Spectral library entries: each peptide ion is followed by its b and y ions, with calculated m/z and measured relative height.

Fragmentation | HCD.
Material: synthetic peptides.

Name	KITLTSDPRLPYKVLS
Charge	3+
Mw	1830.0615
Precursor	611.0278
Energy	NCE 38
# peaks
(219.134 900) "y2"
(242.186 300) "b2"
(343.234 250) "b3"
(410.252 100) "y7^2+"
(446.297 50) "y4"
(456.318 200) "b4"
(536.829 550) "y9^2+"
(557.366 100) "b5"
(644.398 999) "b6"
(693.393 50) "b12^2+"
(759.425 700) "b7"
(1072.651 300) "y9"

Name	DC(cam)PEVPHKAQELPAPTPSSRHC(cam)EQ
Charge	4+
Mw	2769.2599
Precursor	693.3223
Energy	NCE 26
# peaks
(147.076 200) "y1"
(276.065 669) "b2"
(373.118 20) "b3"
(436.150 30) "y3"
(456.210 40) "y12^3+"
(500.717 300) "y8^2+"
(502.160 110) "b4"
(581.769 20) "b10^2+"
(599.767 440) "y10^2+"
(601.229 80) "b5"
(645.983 20) "y17^3+"
(646.290 70) "b11^2+"
(681.326 30) "b19^3+"
(683.812 739) "y12^2+"
(691.669 50) "y18^3+"
(702.832 60) "b12^2+"
(724.020 490) "y19^3+"
(740.354 100) "y13^2+"
(751.359 30) "b13^2+"
(757.043 120) "y20^3+"
(786.877 70) "b14^2+"
(800.057 40) "y21^3+"
(804.875 40) "y14^2+"
(832.408 999) "y22^3+"
(868.905 30) "y15^2+"
(904.423 80) "y16^2+"
(968.471 30) "y17^2+"
(1000.427 210) "y8"
(1085.526 100) "y19^2+"
(1101.474 30) "y9"
(1198.527 110) "y10"
(1366.617 30) "y12"

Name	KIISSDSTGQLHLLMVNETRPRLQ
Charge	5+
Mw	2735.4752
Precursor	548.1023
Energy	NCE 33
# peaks
(147.076 879) "y1"
(242.186 160) "b2"
(260.160 93) "y2"
(355.270 280) "b3"
(385.735 480) "y6^2+"
(416.262 93) "y3"
(442.302 173) "b4"
(450.257 120) "y7^2+"
(507.278 173) "y8^2+"
(513.314 173) "y4"
(529.334 107) "b5"
(536.300 440) "y13^3+"
(556.812 280) "y9^2+"
(573.994 173) "y14^3+"
(622.332 533) "y10^2+"
(634.336 107) "b12^2+"
(635.688 999) "y16^3+"
(644.361 400) "b6"
(669.370 559) "y17^3+"
(678.874 892) "y11^2+"
(698.381 320) "y18^3+"
(731.393 200) "b7"
(735.417 959) "y12^2+"
(736.723 120) "y19^3+"
(803.946 719) "y13^2+"
(860.488 280) "y14^2+"
(953.028 107) "y16^2+"

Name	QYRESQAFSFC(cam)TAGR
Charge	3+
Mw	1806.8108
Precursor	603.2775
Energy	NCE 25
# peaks
(175.119 50) "y1"
(232.140 80) "y2"
(282.632 110) "y5^2+"
(303.178 130) "y3"
(356.166 180) "y6^2+"
(396.685 170) "b6^2+"
(399.682 80) "y7^2+"
(404.225 390) "y4"
(432.204 340) "b7^2+"
(448.230 20) "b3"
(473.216 120) "y8^2+"
(505.738 120) "b8^2+"
(508.735 20) "y9^2+"
(549.254 150) "b9^2+"
(564.256 769) "y5"
(577.273 20) "b4"
(622.788 20) "b10^2+"
(664.305 90) "b5"
(702.804 20) "b11^2+"
(711.324 649) "y6"
(758.852 40) "y13^2+"
(792.363 230) "b6"
(798.356 999) "y7"
(840.383 20) "y14^2+"
(863.401 539) "b7"
(945.425 310) "y8"
(1010.469 140) "b8"
(1016.462 90) "y9"
(1097.501 80) "b9"
(1244.569 50) "b10"

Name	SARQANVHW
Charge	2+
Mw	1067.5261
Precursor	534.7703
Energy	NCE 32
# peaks
(159.076 20) "b2"
(205.097 70) "y1"
(314.662 50) "b6^2+"
(315.178 40) "b3"
(342.156 320) "y2"
(364.196 30) "b7^2+"
(432.725 290) "b8^2+"
(441.224 20) "y3"
(514.273 30) "b5"
(555.267 10) "y4"
(626.305 10) "y5"
(628.316 330) "b6"
(727.385 999) "b7"
(864.443 130) "b8"

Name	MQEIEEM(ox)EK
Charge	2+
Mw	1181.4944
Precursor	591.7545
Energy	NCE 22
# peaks
(147.113 30) "y1"
(260.106 759) "b2"
(276.155 20) "y2"
(389.149 350) "b3"
(423.191 50) "y3"
(502.233 110) "b4"
(526.234 220) "y8^2+"
(552.233 110) "y4"
(631.276 40) "b5"
(681.276 320) "y5"
(760.318 20) "b6"
(794.360 310) "y6"
(923.403 999) "y7"
(1036.396 20) "b8"
(1051.461 100) "y8"

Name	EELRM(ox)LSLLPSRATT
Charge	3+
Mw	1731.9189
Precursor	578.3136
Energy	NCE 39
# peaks
(120.066 40) "y1"
(259.092 20) "b2"
(316.672 130) "y6^2+"
(448.251 20) "y4"
(528.278 20) "b4"
(535.283 130) "y5"
(632.336 999) "y6"
(675.313 20) "b5"
(745.420 100) "y7"
(788.397 20) "b6"
(858.504 40) "y8"
(875.429 100) "b7"
(945.536 20) "y9"
(988.513 100) "b8"